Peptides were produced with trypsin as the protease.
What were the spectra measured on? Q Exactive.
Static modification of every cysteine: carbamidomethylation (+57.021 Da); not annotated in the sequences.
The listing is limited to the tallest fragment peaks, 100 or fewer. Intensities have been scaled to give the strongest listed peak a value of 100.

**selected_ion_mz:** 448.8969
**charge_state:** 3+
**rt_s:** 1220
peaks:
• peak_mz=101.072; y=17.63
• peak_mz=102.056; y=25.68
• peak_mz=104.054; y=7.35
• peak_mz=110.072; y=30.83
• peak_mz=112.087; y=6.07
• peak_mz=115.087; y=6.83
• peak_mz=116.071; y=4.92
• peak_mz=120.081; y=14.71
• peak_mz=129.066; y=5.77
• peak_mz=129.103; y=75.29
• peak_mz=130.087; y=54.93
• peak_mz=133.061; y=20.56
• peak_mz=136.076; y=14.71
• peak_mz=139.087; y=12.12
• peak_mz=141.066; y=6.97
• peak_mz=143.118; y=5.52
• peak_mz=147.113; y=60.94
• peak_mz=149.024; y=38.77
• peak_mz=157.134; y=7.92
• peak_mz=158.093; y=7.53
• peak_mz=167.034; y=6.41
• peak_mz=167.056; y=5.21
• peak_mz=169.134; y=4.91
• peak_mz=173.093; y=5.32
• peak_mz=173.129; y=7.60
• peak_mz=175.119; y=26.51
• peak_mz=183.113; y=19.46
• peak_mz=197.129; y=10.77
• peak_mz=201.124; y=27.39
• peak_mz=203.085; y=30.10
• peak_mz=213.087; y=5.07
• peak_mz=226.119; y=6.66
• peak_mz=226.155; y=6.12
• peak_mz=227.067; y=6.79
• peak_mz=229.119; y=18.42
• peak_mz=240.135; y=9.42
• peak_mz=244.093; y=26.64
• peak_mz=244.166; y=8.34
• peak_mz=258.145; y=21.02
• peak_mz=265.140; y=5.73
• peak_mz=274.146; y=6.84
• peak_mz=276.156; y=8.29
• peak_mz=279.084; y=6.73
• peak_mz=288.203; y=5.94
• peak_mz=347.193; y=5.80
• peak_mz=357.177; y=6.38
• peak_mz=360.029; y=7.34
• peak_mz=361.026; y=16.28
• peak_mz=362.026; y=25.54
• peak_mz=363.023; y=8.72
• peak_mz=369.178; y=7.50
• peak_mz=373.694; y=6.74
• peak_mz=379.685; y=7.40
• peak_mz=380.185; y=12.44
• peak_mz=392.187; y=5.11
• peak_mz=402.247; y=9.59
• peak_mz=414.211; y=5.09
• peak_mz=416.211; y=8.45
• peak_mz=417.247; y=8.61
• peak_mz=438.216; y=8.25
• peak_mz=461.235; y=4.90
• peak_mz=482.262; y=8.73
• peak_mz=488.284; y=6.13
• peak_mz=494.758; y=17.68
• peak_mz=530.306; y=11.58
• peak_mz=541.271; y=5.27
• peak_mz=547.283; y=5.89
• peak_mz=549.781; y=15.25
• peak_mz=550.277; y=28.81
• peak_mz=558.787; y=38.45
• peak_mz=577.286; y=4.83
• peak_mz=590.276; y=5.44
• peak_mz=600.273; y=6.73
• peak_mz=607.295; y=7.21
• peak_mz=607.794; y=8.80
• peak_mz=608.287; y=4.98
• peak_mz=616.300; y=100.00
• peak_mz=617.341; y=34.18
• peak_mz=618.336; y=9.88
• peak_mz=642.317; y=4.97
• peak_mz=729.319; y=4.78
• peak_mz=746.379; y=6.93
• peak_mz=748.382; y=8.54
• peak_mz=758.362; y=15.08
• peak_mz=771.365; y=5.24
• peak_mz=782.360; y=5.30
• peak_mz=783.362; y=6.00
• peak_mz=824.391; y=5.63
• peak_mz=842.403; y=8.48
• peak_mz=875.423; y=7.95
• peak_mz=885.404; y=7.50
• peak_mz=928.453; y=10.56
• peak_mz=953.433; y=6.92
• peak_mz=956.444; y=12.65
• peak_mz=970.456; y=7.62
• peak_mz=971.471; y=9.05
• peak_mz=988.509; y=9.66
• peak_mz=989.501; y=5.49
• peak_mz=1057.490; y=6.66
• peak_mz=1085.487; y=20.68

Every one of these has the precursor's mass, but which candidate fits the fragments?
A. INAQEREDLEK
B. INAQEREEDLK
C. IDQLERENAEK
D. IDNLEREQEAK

The answer is C, IDQLERENAEK. The b and y ion matches total 4 for A, 4 for B, 15 for C and 5 for D.

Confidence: 0.99
Annotation:
616.300 → y10++
129.103 → y1-H2O
147.113 → y1
130.087 → y1-NH3
558.787 → y9++
550.277 → y9-NH3++
201.124 → a2
102.056 → immonium E
258.145 → y2-H2O
229.119 → b2
494.758 → y8++
101.072 → immonium Q
549.781 → y9-H2O++
988.509 → y8
607.794 → y10-NH3++
276.156 → y2
438.216 → y7++
875.423 → y7
607.295 → y10-H2O++
746.379 → y6
373.694 → y6++
357.177 → b3
112.087 → immonium R-NH3
347.193 → y3
590.276 → y5
461.235 → y4